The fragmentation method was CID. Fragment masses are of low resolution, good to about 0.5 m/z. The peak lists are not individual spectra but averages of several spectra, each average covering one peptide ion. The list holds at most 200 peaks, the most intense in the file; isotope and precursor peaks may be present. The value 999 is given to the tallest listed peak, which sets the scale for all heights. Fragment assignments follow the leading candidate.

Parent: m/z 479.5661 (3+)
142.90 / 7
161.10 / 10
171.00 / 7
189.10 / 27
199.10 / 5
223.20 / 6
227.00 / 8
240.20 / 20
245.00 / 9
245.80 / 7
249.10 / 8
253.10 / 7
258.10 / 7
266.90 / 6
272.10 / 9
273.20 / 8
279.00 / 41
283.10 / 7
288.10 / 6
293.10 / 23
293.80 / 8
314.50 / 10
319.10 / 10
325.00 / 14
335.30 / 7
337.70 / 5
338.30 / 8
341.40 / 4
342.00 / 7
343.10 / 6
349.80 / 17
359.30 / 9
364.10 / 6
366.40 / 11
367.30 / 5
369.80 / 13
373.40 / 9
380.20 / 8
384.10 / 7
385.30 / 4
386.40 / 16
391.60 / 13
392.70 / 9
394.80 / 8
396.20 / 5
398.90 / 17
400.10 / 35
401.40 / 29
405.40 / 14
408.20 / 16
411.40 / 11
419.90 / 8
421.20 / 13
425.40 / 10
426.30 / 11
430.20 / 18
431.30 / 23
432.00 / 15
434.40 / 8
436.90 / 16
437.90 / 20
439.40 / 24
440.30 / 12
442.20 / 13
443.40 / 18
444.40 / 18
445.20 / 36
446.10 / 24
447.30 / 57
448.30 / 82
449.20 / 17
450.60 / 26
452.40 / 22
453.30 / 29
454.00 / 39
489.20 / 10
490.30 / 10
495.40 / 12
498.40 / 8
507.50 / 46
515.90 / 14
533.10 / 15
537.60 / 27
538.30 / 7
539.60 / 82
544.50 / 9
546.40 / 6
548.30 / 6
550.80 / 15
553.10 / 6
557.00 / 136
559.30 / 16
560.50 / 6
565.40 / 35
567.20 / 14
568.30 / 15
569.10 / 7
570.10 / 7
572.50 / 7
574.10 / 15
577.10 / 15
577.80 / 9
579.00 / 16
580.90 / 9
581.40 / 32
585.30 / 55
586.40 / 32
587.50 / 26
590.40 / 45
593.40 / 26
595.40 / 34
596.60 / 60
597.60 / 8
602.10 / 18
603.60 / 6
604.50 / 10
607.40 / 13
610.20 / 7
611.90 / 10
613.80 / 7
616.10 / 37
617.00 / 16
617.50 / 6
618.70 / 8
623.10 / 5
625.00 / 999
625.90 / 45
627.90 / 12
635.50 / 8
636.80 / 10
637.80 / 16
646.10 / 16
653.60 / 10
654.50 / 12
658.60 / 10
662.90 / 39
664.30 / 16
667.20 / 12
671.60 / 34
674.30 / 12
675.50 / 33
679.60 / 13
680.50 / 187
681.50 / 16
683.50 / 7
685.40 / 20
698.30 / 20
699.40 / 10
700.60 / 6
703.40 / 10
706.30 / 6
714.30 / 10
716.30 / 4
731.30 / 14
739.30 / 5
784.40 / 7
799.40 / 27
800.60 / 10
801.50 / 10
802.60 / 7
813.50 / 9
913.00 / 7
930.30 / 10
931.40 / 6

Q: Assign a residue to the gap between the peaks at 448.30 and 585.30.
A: It works out to 137.00, which fits histidine (H) (residue mass 137.06).

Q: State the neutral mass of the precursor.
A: (m/z − 1.00728) × 3 = 1435.676 Da.

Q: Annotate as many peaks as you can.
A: 189.10 is b(2); 431.30 is y(4)-NH3; 448.30 is y(4); 449.20 is y(4)+i; 539.60 is y(9)^2; 585.30 is y(5); 595.40 is b(11)^2; 596.60 is y(10)^2; 625.00 is y(11)^2; 675.50 is y(12)^2; 680.50 is y(6)-H2O; 681.50 is y(6)-H2O+i; 799.40 is y(7); 800.60 is y(7)+i

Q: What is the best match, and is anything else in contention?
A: STGNFMTLHEATK
Confidence: 0.99

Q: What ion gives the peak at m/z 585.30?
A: You are looking at y(5) at m/z 585.30, which corresponds to the last 5 residues (HEATK), charge 1+.

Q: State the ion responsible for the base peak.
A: The annotation at m/z 625.00 is y(11)^2, which stands for the last 11 residues (GNFMTLHEATK), charge 2+.

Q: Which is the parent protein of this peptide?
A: Putative leucine--tRNA ligase, cytoplasmic (lrs1, Q10490), residues 741 to 753.